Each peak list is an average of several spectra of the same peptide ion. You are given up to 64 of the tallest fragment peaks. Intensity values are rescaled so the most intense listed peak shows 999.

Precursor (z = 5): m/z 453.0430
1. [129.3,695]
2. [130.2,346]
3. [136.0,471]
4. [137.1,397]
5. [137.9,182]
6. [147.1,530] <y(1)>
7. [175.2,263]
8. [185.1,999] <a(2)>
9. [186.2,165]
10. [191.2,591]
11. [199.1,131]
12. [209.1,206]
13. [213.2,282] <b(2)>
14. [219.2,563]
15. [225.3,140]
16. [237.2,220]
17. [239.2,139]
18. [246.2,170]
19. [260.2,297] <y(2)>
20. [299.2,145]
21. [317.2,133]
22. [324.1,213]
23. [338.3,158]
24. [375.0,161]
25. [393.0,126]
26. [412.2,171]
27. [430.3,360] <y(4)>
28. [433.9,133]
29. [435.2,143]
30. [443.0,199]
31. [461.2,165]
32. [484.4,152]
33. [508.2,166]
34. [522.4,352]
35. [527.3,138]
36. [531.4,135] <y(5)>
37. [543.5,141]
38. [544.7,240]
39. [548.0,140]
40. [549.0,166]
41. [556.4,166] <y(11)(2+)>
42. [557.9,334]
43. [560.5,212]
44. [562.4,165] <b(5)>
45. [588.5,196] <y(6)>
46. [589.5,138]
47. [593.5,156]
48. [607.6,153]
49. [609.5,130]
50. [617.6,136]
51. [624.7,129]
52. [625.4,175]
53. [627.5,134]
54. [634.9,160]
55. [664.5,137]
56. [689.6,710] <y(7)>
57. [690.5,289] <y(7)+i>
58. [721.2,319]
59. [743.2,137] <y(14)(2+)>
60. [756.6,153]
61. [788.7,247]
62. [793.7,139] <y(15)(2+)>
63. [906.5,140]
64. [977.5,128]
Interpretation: LVFAMNTHVHADHVTGTGLIK (prob. 0.99)
PTMs: none
Intensity explained: 29%
Bonds covered: 11 of 20

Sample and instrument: The sample was prepared from Zea mays. Fragmentation | HCD. Low-resolution MS/MS; allow 0.5 m/z on fragment masses.